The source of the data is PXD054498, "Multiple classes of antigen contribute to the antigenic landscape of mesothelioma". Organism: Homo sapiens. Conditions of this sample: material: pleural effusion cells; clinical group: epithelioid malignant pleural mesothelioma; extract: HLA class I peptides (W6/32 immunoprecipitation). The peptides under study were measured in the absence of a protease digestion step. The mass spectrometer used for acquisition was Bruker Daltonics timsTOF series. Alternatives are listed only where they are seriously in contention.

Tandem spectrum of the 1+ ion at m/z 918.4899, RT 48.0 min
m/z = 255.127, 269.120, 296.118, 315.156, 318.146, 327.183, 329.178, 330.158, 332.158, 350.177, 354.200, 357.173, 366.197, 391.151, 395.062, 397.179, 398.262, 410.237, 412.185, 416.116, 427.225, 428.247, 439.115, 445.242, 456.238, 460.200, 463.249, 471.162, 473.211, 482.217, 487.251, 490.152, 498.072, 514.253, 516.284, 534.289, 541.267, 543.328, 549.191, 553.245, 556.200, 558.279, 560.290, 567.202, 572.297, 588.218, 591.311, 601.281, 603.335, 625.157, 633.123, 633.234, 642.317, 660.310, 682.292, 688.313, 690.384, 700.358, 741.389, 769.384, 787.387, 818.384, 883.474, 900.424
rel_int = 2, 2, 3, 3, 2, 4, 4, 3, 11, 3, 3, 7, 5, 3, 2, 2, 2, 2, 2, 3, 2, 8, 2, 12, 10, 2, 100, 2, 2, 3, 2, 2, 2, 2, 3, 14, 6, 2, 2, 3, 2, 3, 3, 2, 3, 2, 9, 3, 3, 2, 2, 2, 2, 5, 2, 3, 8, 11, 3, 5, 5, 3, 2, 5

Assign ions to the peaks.
332.16 → internal PFS
357.17 → internal EVGA
366.20 → y3
428.25 → a5
445.24 → y4-H2O
456.24 → b5
463.25 → y4
516.28 → y5-H2O
534.29 → y5
591.31 → y6
690.38 → y7
700.36 → b7
769.38 → b8-H2O
787.39 → b8

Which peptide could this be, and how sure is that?
VEVGAPFSL
Confidence: good, 95%

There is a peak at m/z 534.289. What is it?
For m/z 534.289, the assignment is y5: the last 5 residues (APFSL), charge 1+.